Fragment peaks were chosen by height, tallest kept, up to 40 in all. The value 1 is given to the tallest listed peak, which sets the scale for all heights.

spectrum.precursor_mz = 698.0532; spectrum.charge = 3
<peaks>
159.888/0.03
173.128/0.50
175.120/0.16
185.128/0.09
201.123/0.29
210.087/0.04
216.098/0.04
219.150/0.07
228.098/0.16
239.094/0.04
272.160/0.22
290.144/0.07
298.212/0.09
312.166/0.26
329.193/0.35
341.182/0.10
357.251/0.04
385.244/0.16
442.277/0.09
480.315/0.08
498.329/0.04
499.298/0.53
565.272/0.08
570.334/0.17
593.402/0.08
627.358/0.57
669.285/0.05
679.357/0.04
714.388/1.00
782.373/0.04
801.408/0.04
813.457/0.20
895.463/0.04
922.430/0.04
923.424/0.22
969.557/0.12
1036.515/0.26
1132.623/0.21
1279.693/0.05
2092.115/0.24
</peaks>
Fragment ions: 175.120 = y_1 +R; 329.193 = y_3 +PG; 442.277 = y_4 +L; 499.298 = y_5 +G; 570.334 = y_6 +A; 627.358 = y_7 +G; 714.388 = y_8 +S; 813.457 = y_9 +V; 201.123 = b_2 +TV; 272.160 = b_3 +A; 385.244 = b_4 +I; 498.329 = b_5 +L; 969.557 = b_9; 1132.623 = b_10 +Y; 1279.693 = b_11 +F; 312.166 = y_3-NH3; 480.315 = b_5-H2O; 593.402 = b_6-H2O; 173.128 = a_2; 357.251 = a_4; 185.128 = int. AI; 216.098 = int. SGA; 298.212 = int. AIL
Sequences that fit:
- TVAILLKDDYFVSGAGLPGR (prob. 0.99)
PTMs: none
Chemical formula: C96H154N24O28
Monoisotopic mass: 2091.1364 Da
Mass error: +0.6 ppm
Precursor neutral mass: 2091.138 Da
Stretches of unproven order: T1-V2, L6-D9, P18-G19

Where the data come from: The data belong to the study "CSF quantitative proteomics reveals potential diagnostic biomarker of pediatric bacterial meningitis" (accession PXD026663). The analysed material came from Homo sapiens. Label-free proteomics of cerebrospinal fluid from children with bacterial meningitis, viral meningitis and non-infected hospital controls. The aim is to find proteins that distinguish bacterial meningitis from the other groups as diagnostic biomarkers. Experimental condition: material: cerebrospinal fluid. Digestion: trypsin. Data were collected on Q Exactive. These are deconvoluted peaks, so an ion of higher charge, the precursor included, can appear at its 1+ m/z.